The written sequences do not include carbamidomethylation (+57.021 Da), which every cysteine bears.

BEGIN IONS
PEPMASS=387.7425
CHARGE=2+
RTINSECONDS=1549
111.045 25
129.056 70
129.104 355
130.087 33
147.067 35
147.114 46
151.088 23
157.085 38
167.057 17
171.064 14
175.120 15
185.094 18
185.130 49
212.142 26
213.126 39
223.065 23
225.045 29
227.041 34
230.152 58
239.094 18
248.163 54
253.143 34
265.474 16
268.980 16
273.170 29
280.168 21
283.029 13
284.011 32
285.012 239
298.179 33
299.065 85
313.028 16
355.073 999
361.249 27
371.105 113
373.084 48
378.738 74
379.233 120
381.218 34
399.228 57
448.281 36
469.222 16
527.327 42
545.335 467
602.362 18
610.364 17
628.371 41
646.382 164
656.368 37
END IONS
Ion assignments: y1 +K = 147.114, y2 +T = 248.163, y3 +L = 361.249, y4 +S = 448.281, y5 +P = 545.335, y5++ = 273.170, y6 +T = 646.382, b2 +KT = 230.152, b5 +PSL = 527.327, b6 +T = 628.371, y1-H2O = 129.104, y1-NH3 = 130.087, b2-H2O = 212.142, b2-NH3 = 213.126, b6-H2O = 610.364, precursor-H2O++ = 378.738, precursor-NH3++ = 379.233, int(PSL-H2O) = 280.168, int(PSL) = 298.179, int(TPSL) = 399.228
Candidate: KTPSLTK
Conf.: 99%
Modifications: none
Formula: C34H63N9O11
Monoisotopic mass: 773.4647 Da
Error: +7.4 ppm
Backbone bonds with an ion: 6 of 6
Source protein: Baculoviral IAP repeat-containing protein 8 (BIRC8, Q96P09)
Protein positions: 97-103
Taxon: Homo sapiens
Residues the ladder does not order: none

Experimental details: Sample organism: Homo sapiens. The digestion used trypsin. Fragment ions were generated by HCD.